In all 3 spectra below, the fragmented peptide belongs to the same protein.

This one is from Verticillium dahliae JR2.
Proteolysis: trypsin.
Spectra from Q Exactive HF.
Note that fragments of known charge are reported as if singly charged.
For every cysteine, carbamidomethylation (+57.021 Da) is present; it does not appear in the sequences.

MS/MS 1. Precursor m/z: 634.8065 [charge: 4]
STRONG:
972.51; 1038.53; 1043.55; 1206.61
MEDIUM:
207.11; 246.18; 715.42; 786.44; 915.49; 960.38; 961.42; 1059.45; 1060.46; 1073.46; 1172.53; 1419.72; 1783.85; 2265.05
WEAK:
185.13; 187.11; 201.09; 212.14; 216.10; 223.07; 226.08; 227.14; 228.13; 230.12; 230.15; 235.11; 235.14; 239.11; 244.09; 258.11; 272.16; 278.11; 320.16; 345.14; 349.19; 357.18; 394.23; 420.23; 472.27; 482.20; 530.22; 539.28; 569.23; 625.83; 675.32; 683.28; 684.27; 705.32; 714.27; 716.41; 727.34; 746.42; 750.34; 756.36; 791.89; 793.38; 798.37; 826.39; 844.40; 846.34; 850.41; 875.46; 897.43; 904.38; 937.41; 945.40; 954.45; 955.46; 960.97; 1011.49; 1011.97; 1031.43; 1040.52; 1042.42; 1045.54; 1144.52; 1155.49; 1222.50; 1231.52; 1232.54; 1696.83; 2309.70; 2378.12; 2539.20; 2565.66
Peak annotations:
- 972.51: y9
- 1043.55: y10
- 1206.61: y11
- 786.44: y7
- 246.18: y2
- 1419.72: y14
- 1783.85: y17
- 915.49: y8
- 715.42: y6
- 2265.05: y21
- 207.11: int. YA-28
- 960.97: y18(2+)
- 472.27: y4
- 244.09: int. NE
- 228.13: int. IN
- 235.11: int. YA
- 2378.12: y22
- 1696.83: y16
- 793.38: y22(3+)
- 272.16: b3
- 258.11: int. AGE
- 320.16: int. GVY
- 791.89: y15(2+)
- 185.13: int. AI
- 482.20: int. NETH
- 201.09: int. EA
- 1231.52: b12
- 937.41: b9-17
- 278.11: int. NY
- 239.11: int. TH
- 226.08: int. NE-18
- 216.10: int. NE-28
- 1011.49: y19(2+)
- 357.18: int. INE
- 345.14: int. NET
Proposed peptide: SAINETHSNYGGVYAGEASRPEVK
Match confidence: 0.99

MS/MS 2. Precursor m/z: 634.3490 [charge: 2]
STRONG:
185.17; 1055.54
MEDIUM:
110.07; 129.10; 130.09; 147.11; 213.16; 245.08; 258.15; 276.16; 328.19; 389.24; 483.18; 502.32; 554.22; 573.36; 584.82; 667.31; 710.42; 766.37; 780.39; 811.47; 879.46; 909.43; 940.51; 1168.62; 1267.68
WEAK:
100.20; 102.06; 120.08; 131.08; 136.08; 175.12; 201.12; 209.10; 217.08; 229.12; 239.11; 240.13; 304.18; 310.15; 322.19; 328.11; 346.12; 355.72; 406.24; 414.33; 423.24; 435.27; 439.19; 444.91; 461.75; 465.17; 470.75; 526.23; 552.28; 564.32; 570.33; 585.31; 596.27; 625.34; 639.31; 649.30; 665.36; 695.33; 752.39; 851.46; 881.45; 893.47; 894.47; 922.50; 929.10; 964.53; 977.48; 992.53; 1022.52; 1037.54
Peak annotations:
- 185.17: a2
- 1055.54: y9
- 147.11: y1
- 213.16: b2
- 811.47: y7
- 573.36: y5
- 710.42: y6
- 129.10: y1-18
- 258.15: y2-18
- 130.09: y1-17
- 766.37: b7
- 940.51: y8
- 276.16: y2
- 328.19: b3
- 502.32: y4
- 584.82: y10(2+)
- 1168.62: y10
- 879.46: b8
- 110.07: immonium H
- 389.24: y3
- 245.08: int. DE
- 483.18: int. DETH
- 229.12: int. LD
- 992.53: b9
- 461.75: y8-18(2+)
- 201.12: int. LD-28
- 310.15: int. THA
- 346.12: int. DET
- 435.27: int. HALL
- 1037.54: y9-18
- 322.19: int. HAL
- 695.33: b6
- 406.24: y7(2+)
- 922.50: y8-18
- 239.11: int. TH
- 439.19: int. ETHA
- 423.24: int. THAL
- 102.06: immonium E
- 851.46: a8
- 217.08: int. DE-28
- 209.10: int. HA
- 625.34: parent-18(2+)
- 470.75: y8(2+)
- 355.72: y6(2+)
- 328.11: int. DET-18
Proposed peptide: VLDETHALLEK
Match confidence: 0.99

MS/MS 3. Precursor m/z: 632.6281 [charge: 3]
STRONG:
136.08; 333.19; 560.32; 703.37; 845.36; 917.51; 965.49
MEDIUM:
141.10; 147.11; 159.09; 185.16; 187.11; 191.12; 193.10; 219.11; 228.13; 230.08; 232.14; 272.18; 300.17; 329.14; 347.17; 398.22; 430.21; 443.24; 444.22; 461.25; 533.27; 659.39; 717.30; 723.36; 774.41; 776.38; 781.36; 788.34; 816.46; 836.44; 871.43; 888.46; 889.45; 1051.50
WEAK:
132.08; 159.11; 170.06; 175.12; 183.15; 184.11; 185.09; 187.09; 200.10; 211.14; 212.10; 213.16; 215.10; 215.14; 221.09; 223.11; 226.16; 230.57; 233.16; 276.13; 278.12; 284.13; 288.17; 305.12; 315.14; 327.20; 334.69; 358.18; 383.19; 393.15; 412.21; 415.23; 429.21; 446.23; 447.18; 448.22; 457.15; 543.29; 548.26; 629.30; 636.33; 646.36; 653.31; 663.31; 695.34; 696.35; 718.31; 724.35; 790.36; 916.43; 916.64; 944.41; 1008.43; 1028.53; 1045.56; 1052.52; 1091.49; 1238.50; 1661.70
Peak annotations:
- 136.08: immonium Y
- 845.36: b8
- 333.19: y2
- 560.32: y4
- 444.22: y3-17
- 659.39: y5
- 888.46: y7
- 443.24: y3-18
- 461.25: y3
- 774.41: y6
- 398.22: b3
- 781.36: b8-64
- 329.14: int. NDV
- 159.09: immonium W
- 717.30: b6
- 788.34: b7
- 147.11: y1
- 871.43: y7-17
- 1008.43: b9
- 653.31: b6-64
- 327.20: int. VVQ
- 543.29: y4-17
- 718.31: b13(2+)
- 233.16: a2
- 457.15: int. HGM(+15.99)D
Proposed peptide: FIHGM(+15.99)DAGYNDVVQWK
Match confidence: 0.99

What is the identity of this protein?
Pyruvate decarboxylase (BJF96_g10023, A0A2J8D0J1).

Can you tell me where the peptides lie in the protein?
VLDETHALLEK (235-245), SAINETHSNYGGVYAGEASRPEVK (258-281), FIHGMDAGYNDVVQWK (487-502).

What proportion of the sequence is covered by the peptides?
covered=51; length=574 residues; coverage=9%